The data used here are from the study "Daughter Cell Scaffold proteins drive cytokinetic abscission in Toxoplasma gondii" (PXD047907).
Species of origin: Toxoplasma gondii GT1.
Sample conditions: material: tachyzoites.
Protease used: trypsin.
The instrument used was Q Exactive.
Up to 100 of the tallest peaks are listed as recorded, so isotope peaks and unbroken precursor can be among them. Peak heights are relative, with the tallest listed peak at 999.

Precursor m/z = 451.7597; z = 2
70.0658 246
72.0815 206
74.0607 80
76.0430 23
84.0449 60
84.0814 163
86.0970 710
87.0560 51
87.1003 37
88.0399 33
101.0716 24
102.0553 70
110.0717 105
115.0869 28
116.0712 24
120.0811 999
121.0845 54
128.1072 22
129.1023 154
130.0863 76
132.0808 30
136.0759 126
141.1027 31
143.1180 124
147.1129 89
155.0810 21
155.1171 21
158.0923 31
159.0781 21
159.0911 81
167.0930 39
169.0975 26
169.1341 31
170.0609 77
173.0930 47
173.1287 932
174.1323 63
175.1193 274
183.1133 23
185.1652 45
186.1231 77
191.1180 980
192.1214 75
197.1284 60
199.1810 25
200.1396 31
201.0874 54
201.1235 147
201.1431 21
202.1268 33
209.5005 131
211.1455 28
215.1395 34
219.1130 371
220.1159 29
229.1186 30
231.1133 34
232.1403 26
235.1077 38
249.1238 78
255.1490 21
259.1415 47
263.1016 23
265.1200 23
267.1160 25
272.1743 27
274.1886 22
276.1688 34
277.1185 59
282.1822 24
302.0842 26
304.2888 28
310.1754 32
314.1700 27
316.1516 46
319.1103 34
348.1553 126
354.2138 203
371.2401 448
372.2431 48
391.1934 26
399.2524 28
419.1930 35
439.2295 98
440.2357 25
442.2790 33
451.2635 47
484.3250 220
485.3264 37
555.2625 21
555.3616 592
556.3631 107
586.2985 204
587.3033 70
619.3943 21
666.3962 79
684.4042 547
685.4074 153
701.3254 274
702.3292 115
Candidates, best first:
1. AFEALPVR: 0.99
Theoretical neutral mass: 901.5022 Da
Matched intensity: 62%
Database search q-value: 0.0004
Protein match: Ubiquitin carboxyl-terminal hydrolase (TGGT1_311090, A0A125YG09)
Position in protein: 247-254
Protein's organism: Toxoplasma gondii
Neutral mass: 901.505 Da
Residues whose order the peaks leave open: A1-F2
Annotated peaks: 120.0811 (immonium F) | 191.1180 (a2) | 86.0970 (immonium L/I) | 555.3616 (y5) | 684.4042 (y6) | 371.2401 (y3) | 219.1130 (b2) | 175.1193 (y1) | 70.0658 (immonium P) | 484.3250 (y4) | 72.0815 (immonium V) | 354.2138 (y3-NH3) | 685.4074 (y6 13C) | 348.1553 (b3) | 556.3631 (y5 13C) | 666.3962 (y6-H2O) | 249.1238 (int. FE-CO) | 192.1214 (a2 13C) | 102.0553 (immonium E) | 84.0449 (immonium E-H2O) | 197.1284 (int. PV) | 277.1185 (int. FE) | 121.0845 (immonium F 13C) | 201.0874 (int. EA) | 372.2431 (y3 13C) | 173.0930 (int. EA-CO) | 87.1003 (immonium L/I 13C) | 485.3264 (y4 13C) | 419.1930 (b4) | 158.0923 (y1-NH3) | 169.1341 (int. PV-CO) | 220.1159 (b2 13C) | 211.1455 (int. LP) | 314.1700 (int. EAL) | 282.1822 (int. ALP) | 274.1886 (y2)